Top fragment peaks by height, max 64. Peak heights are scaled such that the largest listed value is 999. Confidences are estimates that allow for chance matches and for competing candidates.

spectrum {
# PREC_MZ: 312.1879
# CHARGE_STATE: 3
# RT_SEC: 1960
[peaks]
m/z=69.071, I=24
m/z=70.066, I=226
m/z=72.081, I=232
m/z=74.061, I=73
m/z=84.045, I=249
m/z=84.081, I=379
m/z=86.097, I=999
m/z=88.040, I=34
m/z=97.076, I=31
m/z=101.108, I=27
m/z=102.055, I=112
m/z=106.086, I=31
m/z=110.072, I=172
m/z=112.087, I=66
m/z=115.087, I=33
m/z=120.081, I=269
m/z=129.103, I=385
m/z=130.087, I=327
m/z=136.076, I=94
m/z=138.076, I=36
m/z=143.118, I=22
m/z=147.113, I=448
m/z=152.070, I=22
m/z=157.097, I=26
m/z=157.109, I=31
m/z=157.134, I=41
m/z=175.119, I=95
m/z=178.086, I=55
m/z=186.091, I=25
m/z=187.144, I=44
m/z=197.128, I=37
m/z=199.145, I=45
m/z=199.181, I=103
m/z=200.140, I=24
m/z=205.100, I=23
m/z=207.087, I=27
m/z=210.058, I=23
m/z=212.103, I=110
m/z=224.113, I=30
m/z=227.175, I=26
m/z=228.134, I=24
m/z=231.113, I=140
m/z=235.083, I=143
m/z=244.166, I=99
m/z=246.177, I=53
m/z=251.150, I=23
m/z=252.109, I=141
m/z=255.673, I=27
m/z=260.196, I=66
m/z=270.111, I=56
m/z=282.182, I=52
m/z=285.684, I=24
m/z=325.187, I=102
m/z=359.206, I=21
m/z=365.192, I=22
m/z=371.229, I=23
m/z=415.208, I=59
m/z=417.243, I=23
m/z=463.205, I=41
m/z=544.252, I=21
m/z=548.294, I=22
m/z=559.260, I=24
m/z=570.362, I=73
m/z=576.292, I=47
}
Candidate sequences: {"LNHPNIVK": "95%"}
Modifications: none; Elemental formula: C42H71N13O11; Explained intensity: 63%; Backbone bonds with an ion: 5 of 7; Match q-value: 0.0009
Peak assignments:
ion	m/z
y1	147.11
y1^2	74.06
y2	246.18
y5	570.36
y5^2	285.68
b2	228.13
b3	365.19
b5	576.29
y1-H2O	129.10
y1-NH3	130.09
b5-NH3	559.26
a2	200.14
a5	548.29
int(PN)	212.10
int(NH-CO)	224.11
int(NH)	252.11
int(PNI)	325.19
int(NHPN)	463.21
immonium P	70.07
immonium V	72.08
immonium K-NH3	84.08
immonium L/I	86.10
immonium K	101.11
immonium H	110.07

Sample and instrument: Species in the dataset: Caenorhabditis elegans and Homo sapiens. The proteins were cleaved with trypsin. Instrument used: Q Exactive HF. Fragmentation used: HCD.